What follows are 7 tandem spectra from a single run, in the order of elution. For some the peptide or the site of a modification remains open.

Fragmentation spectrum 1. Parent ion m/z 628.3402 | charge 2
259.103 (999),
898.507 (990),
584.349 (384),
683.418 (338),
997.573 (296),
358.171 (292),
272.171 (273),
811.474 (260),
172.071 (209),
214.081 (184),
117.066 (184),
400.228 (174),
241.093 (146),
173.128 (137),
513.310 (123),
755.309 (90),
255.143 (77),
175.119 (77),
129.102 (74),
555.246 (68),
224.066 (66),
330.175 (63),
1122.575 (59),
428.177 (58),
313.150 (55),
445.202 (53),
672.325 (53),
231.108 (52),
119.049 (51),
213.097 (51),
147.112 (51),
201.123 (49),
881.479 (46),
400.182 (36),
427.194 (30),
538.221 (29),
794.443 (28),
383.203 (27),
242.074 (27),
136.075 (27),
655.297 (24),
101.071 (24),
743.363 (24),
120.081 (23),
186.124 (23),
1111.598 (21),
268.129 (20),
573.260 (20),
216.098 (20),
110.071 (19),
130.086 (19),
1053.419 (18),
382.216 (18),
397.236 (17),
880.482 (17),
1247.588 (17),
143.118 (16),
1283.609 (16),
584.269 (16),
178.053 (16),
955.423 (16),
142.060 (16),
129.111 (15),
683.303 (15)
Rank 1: (cam)-SNVSQVAIQPR (prob. 0.75); or something unlisted (prob. 0.25)
Observed mass: 1254.666 Da
Peak annotations:
ion	m/z
y1	175.119
y2	272.171
y3	400.228
y4	513.310
y5	584.349
y6	683.418
y7	811.474
y8	898.507
y9	997.573
b2	259.103
b3	358.171
b4	445.202
b5	573.260
b6	672.325
b7	743.363
y2-17	255.143
y3-18	382.216
y3-17	383.203
y7-17	794.443
y8-17	881.479
b2-18	241.093
b2-17	242.074
b4-18	427.194
b4-17	428.177
b5-18	555.246
b6-17	655.297
a1	117.066
a2	231.108
a3	330.175
int(SQ)	216.098
imm Q	101.071

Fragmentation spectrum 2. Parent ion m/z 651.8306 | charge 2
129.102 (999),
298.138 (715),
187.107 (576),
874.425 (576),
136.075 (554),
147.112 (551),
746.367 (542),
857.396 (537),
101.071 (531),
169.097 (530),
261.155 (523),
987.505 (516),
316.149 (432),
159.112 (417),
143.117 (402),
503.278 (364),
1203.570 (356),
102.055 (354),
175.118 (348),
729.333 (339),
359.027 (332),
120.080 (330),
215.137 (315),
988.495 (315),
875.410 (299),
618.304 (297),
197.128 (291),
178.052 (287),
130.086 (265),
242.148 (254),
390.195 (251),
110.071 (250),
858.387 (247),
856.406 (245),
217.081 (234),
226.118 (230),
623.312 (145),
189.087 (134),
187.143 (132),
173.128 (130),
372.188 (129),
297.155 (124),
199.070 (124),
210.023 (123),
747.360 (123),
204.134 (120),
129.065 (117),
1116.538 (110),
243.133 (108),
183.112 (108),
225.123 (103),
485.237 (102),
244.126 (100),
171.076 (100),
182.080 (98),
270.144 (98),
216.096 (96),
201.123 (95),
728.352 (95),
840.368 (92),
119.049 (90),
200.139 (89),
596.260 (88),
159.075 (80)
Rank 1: VSQ(deam)IQQDLENK (prob. 0.99)
Chemical formula: C54H91N15O22
Organism: Dictyostelium discoideum
Observed mass: 1301.647 Da
Order not fixed by the main ion series: none
Peak annotations:
ion	m/z
y1	147.112
y2	261.155
y3	390.195
y4	503.278
y5	618.304
y6	746.367
y7	874.425
y8	987.505
y9	1116.538
y10	1203.570
b2	187.107
b3	316.149
y1-18	129.102
y1-17	130.086
y2-17	244.126
y3-18	372.188
y6-18	728.352
y6-17	729.333
y7-18	856.406
y7-17	857.396
b2-18	169.097
b3-18	298.138
a2	159.112
int(SQ(deam)-28)	189.087
int(SQ(deam)-18)	199.070
int(Q(deam)I-28)	215.137
int(SQ(deam))	217.081
int(IQ)	242.148
int(Q(deam)I)	243.133
imm Q	101.071
imm E	102.055

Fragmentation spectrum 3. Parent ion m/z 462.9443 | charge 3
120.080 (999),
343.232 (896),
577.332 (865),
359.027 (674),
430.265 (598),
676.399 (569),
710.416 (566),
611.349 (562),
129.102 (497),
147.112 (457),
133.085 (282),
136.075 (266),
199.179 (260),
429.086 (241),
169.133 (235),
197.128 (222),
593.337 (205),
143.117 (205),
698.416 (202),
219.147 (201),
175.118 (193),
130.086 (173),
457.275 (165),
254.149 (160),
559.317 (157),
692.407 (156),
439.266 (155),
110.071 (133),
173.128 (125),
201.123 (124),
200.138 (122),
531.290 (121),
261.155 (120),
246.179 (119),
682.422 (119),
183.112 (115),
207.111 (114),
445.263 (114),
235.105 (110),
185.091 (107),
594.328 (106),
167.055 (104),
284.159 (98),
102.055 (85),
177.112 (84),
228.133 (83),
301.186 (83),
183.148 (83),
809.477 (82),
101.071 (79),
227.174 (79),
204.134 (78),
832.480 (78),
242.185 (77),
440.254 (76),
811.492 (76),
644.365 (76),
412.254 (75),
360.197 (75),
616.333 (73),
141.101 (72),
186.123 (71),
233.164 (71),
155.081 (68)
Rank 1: KLNTPGVVFSPVK at M+1 (prob. 0.99)
Chemical formula: C65H108N16O17
Organism: Dictyostelium discoideum
Observed mass: 1385.811 Da (M+1 peak)
Order not fixed by the main ion series: K1-L2, N3-T4, P5-G6
Peak annotations:
ion	m/z
y1	147.112
y2	246.179
y3	343.232
y4	430.265
y5	577.332
y6	676.399
b2	242.185
b4	457.275
b6	611.349
b7	710.416
b8	809.477
y1-18	129.102
y1-17	130.086
y4-18	412.254
y5-18	559.317
b4-18	439.266
b6-18	593.337
b7-18	692.407
a7	682.422
int(PG)	155.081
int(PV-28)	169.133
int(SP)	185.091
int(PV)	197.128
int(LN-28)	200.138
int(FS-28)	207.111
int(LN)	228.133
int(FS)	235.105
int(PGV)	254.149
int(SPV)	284.159
imm F	120.080

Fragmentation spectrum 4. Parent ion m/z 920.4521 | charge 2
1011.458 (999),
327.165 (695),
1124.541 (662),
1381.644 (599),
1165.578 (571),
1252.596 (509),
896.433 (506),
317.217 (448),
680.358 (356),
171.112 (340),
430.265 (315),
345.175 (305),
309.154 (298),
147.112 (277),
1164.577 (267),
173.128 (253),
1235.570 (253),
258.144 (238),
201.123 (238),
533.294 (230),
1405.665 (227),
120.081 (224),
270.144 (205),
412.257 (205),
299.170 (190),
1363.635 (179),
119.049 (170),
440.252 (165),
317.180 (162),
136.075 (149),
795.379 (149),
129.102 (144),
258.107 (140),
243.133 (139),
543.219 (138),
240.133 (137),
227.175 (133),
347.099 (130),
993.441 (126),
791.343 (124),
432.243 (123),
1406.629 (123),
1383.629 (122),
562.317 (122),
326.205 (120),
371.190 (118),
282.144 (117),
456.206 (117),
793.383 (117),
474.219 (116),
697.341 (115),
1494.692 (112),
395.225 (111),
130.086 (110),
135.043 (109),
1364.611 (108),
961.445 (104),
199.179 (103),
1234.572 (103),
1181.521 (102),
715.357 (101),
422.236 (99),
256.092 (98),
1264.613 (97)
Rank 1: LGSSIEQIDTDFTDGIK at M+1 (prob. 0.99)
Chemical formula: C79H127N19O31
Organism: Dictyostelium discoideum
Observed mass: 1838.890 Da (M+1 peak)
Order not fixed by the main ion series: L1-G2, G15-I16
Peak annotations:
ion	m/z
y1	147.112
y3	317.217
y4	432.243
y5	533.294
y6	680.358
y7	795.379
y8	896.433
y9	1011.458
y10	1124.541
y11	1252.596
y12	1381.644
b2	171.112
b3	258.144
b4	345.175
b7	715.357
y1-18	129.102
y1-17	130.086
y9-18	993.441
y11-17	1235.570
y12-18	1363.635
y12-17	1364.611
b3-18	240.133
b4-18	327.165
b5-18	440.252
b7-18	697.341
a4	317.180
int(SI-28)	173.128
int(SI)	201.123
int(IE)	243.133
int(EQ)	258.107
int(IEQ)	371.190
imm F	120.081

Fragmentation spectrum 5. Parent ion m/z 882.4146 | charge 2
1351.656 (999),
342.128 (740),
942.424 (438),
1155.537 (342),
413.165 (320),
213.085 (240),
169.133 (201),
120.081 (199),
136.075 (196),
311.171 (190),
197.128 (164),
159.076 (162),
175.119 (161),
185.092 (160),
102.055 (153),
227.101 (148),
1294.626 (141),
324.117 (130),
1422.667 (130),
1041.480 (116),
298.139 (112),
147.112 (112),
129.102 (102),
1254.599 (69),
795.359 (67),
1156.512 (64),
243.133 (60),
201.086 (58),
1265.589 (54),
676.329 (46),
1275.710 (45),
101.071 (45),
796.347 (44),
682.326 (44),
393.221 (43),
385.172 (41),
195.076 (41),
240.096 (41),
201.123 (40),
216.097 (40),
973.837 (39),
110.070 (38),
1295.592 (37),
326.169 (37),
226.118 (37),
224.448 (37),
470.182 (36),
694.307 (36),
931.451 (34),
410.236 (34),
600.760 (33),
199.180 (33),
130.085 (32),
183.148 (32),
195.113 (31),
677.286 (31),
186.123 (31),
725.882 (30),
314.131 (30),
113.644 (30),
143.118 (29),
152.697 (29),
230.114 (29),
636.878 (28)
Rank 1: DPEAPVNVFTD(cam)EFAR (prob. 0.40); or DPEAPVNVFTDE(cam)FAR (prob. 0.35); or something unlisted (prob. 0.25)
Observed mass: 1762.815 Da
Peak annotations (top candidate):
ion	m/z
y1	175.119
y3	393.221
y5	694.307
y6	795.359
y7	942.424
y8	1041.480
y9	1155.537
y10	1254.599
y11	1351.656
y11(2+)	676.329
b2	213.085
b3	342.128
b4	413.165
y5-17	677.286
b2-18	195.076
b3-18	324.117
a2	185.092
a3	314.131
a4	385.172
int(PV-28)	169.133
int(PV)	197.128
int(EA)	201.086
int(PE)	227.101
int(PEA)	298.139
int(PVN)	311.171
int(PVNV)	410.236
imm E	102.055
imm F	120.081

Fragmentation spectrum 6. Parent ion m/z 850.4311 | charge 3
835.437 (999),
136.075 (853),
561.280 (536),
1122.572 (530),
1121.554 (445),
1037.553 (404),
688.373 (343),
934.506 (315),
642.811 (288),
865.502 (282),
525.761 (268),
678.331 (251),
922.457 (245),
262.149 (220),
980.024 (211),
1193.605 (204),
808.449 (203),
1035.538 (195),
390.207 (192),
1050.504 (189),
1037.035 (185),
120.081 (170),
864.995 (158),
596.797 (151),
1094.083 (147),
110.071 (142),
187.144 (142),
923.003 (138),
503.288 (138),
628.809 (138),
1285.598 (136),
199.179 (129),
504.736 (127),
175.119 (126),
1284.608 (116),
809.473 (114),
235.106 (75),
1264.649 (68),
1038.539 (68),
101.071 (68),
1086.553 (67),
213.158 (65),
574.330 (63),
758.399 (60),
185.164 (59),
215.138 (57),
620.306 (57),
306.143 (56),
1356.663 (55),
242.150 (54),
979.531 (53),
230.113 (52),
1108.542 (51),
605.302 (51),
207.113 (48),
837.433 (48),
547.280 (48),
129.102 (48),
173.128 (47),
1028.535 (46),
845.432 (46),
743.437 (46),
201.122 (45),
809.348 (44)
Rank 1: IVTNHEDIQAYAASTVFNALQSR at M+1 (prob. 0.99)
Chemical formula: C111H174N32O37
Organism: Dictyostelium discoideum
Observed mass: 2548.271 Da (M+1 peak)
Order not fixed by the main ion series: I1-V2, T3-I8
Peak annotations:
ion	m/z
y1	175.119
y2	262.149
y3	390.207
y4	503.288
y5	574.330
y6	688.373
y7	835.437
y8	934.506
y9	1035.538
y10	1122.572
y11	1193.605
y12	1264.649
b2	213.158
b8	922.457
b9	1050.504
b9(2+)	525.761
b10	1121.554
b10(2+)	561.280
b11	1284.608
b11(2+)	642.811
b12(2+)	678.331
a2	185.164
int(VT-28)	173.128
int(VT)	201.122
int(AY-28)	207.113
int(AAS)	230.113
int(AY)	235.106
int(IQ)	242.150
int(AYA)	306.143
imm Q	101.071
imm H	110.071
imm F	120.081
imm Y	136.075

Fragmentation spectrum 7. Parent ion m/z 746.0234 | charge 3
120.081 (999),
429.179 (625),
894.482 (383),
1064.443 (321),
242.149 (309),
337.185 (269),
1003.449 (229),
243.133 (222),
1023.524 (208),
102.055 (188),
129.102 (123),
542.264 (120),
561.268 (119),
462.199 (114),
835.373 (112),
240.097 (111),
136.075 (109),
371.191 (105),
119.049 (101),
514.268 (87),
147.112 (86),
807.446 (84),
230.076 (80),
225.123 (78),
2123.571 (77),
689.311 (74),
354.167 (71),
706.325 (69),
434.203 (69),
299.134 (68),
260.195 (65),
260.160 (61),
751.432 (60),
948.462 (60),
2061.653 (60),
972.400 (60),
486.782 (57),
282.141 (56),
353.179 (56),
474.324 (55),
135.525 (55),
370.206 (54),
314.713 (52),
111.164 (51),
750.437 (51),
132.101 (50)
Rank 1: KFSDDLENDFESGFETLLK at M+2 (prob. 0.99)
Chemical formula: C100H148N22O36
Organism: Dictyostelium discoideum
Observed mass: 2235.048 Da (M+2 peak)
Order not fixed by the main ion series: K1-L6, N8-D9, F14-E15, T16-L17
Peak annotations:
ion	m/z
y1	147.112
y2	260.195
y4	474.324
y6	750.437
y7	807.446
y8	894.482
y9	1023.524
b6	706.325
b7	835.373
b9	1064.443
y1-18	129.102
b6-17	689.311
imm E	102.055
imm F	120.081

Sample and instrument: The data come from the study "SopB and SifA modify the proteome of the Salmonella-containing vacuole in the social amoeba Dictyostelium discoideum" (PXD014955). The study covers Dictyostelium discoideum and Salmonella enterica subsp. enterica serovar Typhimurium str. 14028S. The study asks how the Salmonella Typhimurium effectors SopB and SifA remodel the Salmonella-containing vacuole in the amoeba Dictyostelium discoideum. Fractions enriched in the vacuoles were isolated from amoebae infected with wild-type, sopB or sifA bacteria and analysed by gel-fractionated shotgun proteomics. Sample conditions: fraction: gel slice 3. The proteins were cleaved with trypsin. The instrument was Q Exactive, and the fragmentation method was HCD.